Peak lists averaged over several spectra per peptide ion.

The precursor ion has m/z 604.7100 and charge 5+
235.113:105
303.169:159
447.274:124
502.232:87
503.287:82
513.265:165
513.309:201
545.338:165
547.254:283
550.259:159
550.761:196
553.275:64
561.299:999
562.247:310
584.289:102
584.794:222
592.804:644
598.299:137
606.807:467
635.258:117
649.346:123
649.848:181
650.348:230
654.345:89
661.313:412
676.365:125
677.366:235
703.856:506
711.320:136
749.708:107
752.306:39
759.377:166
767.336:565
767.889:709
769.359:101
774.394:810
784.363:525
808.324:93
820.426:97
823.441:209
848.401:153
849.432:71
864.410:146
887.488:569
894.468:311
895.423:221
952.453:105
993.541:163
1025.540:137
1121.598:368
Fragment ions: y2 (303.169); y5 (562.247); y6 (661.313); y7 (774.394); y8 (887.488); y10 (1121.598); y10^2+ (561.299); y13^2+ (703.856); y15^2+ (767.889); b4 (547.254); b6 (767.336); b7 (895.423); b9^2+ (550.259); b10^2+ (606.807); y15-NH3^2+ (759.377); y18-NH3^2+ (952.453); b10-NH3^2+ (598.299); b11-H2O^2+ (654.345); int PH (235.113); b9^2+ isotope (550.761)
Proposed sequence: RFENYGKFGLLC[+57.0215]GADGLPHLIVSGDQR 99%
Formula: C134H207N39O39S
Explained intensity: 59%
Backbone bonds with an ion: 13 of 26

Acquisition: Origin (species): Zea mays. The experiment used CID for fragmentation.